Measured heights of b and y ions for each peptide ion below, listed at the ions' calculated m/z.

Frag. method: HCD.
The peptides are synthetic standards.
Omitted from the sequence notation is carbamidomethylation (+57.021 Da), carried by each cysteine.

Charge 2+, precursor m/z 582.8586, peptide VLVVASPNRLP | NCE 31
-----
1065.641 <2> y10
952.557 <50> y9
853.489 <77> y8
754.421 <100> y7
683.383 <50> y6
596.352 <32> y5
482.334 <3> b5
476.782 <2> y9 2+
427.248 <1> y8 2+
411.297 <5> b4
385.256 <1> y3
342.195 <2> y6 2+
312.228 <48> b3
298.679 <3> y5 2+
213.160 <96> b2
-----

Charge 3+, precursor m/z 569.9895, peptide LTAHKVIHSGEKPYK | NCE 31
-----
1157.631 <10> y10
1058.563 <10> y9
945.479 <20> y8
900.541 <5> b8
808.420 <85> y7
797.939 <45> y14 2+
781.428 <25> b14 2+
763.482 <15> b7
747.415 <100> y13 2+
721.388 <30> y6
711.896 <55> y12 2+
651.370 <20> b12 2+
650.398 <20> b6
643.367 <60> y11 2+
587.322 <10> b11 2+
579.319 <20> y10 2+
551.330 <15> b5
535.324 <15> y4
529.785 <10> y9 2+
494.290 <20> b9 2+
473.243 <45> y8 2+
450.774 <65> b8 2+
423.235 <15> b4
407.229 <45> y3
404.714 <10> y7 2+
268.166 <20> y4 2+
215.139 <35> b2
147.113 <30> y1
-----

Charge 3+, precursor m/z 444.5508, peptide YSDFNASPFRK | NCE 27
-----
966.516 <3> y8
819.447 <18> y7
705.404 <24> y6
698.278 <8> b6
634.367 <40> y5
627.241 <11> b5
584.791 <94> y10 2+
547.335 <100> y4
541.275 <35> y9 2+
513.198 <3> b4
483.761 <30> y8 2+
450.282 <6> y3
410.227 <11> y7 2+
366.130 <5> b3
353.206 <2> y6 2+
317.687 <6> y5 2+
303.214 <2> y2
274.171 <17> y4 2+
251.103 <10> b2
147.113 <2> y1
-----

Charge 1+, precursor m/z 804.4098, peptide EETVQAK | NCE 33
-----
658.304 <19> b6
587.267 <19> b5
546.325 <40> y5
459.209 <25> b4
445.277 <40> y4
360.140 <99> b3
346.208 <100> y3
259.092 <40> b2
218.150 <36> y2
147.113 <11> y1
-----

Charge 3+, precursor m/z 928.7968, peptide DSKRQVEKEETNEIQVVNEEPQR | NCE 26
-----
1211.638 <14> y10
1193.080 <29> b20 2+
1128.559 <19> b19 2+
1100.569 <5> b9
1098.554 <57> y9
1064.037 <10> b18 2+
1007.016 <43> b17 2+
970.495 <48> y8
957.482 <76> b16 2+
907.948 <81> b15 2+
871.427 <67> y7
843.918 <100> b14 2+
843.432 <14> b7
787.376 <67> b13 2+
778.389 <10> y13 2+
772.358 <48> y6
722.855 <24> b12 2+
714.389 <10> b6
665.833 <14> b11 2+
658.315 <14> y5
615.321 <14> b5
550.788 <10> b9 2+
549.781 <5> y9 2+
529.273 <24> y4
400.230 <38> y3
175.119 <5> y1
-----

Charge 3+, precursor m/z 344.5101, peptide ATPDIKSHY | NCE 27
-----
859.431 <9> y7
762.378 <28> y6
647.351 <20> y5
626.351 <1> b6
534.267 <21> y4
480.743 <7> y8 2+
430.219 <100> y7 2+
406.172 <18> y3
381.693 <5> y6 2+
357.195 <2> b7 2+
324.179 <11> y5 2+
319.140 <13> y2
182.081 <47> y1
173.092 <16> b2
-----

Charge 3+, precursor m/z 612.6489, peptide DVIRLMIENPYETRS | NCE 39
-----
1084.582 <29> b9
970.539 <38> b8
866.400 <16> y7
841.496 <39> b7
811.422 <41> y13 2+
752.357 <100> y6
728.412 <75> b6
655.305 <75> y5
597.372 <30> b5
492.241 <58> y4
484.288 <29> b4
376.682 <25> y6 2+
363.199 <67> y3
328.187 <6> b3
262.151 <12> y2
242.648 <7> b4 2+
215.103 <36> b2
106.050 <44> y1
-----

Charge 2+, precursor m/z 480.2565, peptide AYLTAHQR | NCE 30
-----
888.469 <3> y7
725.405 <72> y6
612.321 <100> y5
511.274 <44> y4
449.239 <5> b4
444.738 <15> y7 2+
440.236 <28> y3
363.206 <38> y6 2+
348.192 <9> b3
306.664 <22> y5 2+
303.178 <9> y2
256.140 <5> y4 2+
235.108 <60> b2
175.119 <13> y1
-----

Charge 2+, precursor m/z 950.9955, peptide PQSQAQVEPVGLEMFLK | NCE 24
-----
1675.872 <11> y15
1460.782 <16> y13
1389.745 <21> y12
1363.685 <3> b13
1261.686 <35> y11
1234.643 <5> b12
1162.618 <67> y10
1121.559 <3> b11
1064.537 <14> b10
1033.575 <100> y9
902.469 <7> y16 2+
868.416 <71> b8
838.440 <20> y15 2+
837.454 <26> y7
739.373 <64> b7
667.348 <14> y5
640.305 <40> b6
538.306 <20> y4
512.246 <37> b5
441.209 <35> b4
407.265 <14> y3
313.151 <19> b3
260.197 <13> y2
226.119 <61> b2
147.113 <11> y1
-----

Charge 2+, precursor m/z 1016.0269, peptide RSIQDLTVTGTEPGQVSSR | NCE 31
-----
1874.945 <7> y18
1583.802 <2> b15
1546.771 <3> y15
1431.744 <48> y14
1318.660 <8> y13
1301.670 <52> b12
1217.612 <6> y12
1172.627 <4> b11
1118.544 <10> y11
1071.579 <4> b10
1014.558 <6> b9
960.474 <3> y9
913.510 <9> b8
859.427 <3> y8
814.442 <5> b7
730.384 <75> y7
600.310 <100> b5
485.283 <6> b4
448.251 <2> y4
357.224 <3> b3
349.183 <4> y3
262.151 <4> y2
244.140 <3> b2
175.119 <17> y1
-----

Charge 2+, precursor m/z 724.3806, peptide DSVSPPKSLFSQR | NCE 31
-----
1146.627 <20> y10
1059.595 <55> y9
962.542 <36> y8
865.489 <5> y7
737.394 <14> y6
666.867 <8> y12 2+
650.362 <6> y5
573.817 <20> y10 2+
537.278 <5> y4
530.301 <100> y9 2+
481.775 <16> y8 2+
390.210 <2> y3
389.167 <9> b4
302.135 <11> b3
203.066 <8> b2
175.119 <13> y1
-----

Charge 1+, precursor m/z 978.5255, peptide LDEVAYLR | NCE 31
-----
750.414 <100> y6
691.330 <11> b6
621.372 <29> y5
528.266 <9> b5
522.303 <8> y4
457.229 <8> b4
358.161 <17> b3
288.203 <6> y2
229.118 <7> b2
175.119 <42> y1
-----

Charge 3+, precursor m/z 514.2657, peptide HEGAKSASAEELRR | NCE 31
-----
702.365 <77> y13 2+
683.839 <5> b13 2+
637.844 <100> y12 2+
573.815 <9> y10 2+
509.767 <5> y9 2+
267.109 <32> b2
175.119 <9> y1
-----

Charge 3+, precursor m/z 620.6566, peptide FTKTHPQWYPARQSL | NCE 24
-----
1189.579 <2> b9
1026.516 <2> b8
1020.526 <19> y8
856.947 <17> y14 2+
840.436 <4> b7
834.447 <18> y7
806.423 <35> y13 2+
742.376 <9> y12 2+
691.852 <3> y11 2+
671.383 <79> y6
623.322 <100> y10 2+
615.325 <65> b5
595.293 <46> b9 2+
574.796 <1> y9 2+
574.331 <3> y5
513.761 <19> b8 2+
478.266 <3> b4
420.722 <24> b7 2+
417.727 <4> y7 2+
347.193 <1> y3
336.195 <19> y6 2+
249.123 <12> b2
219.134 <2> y2
132.102 <1> y1
-----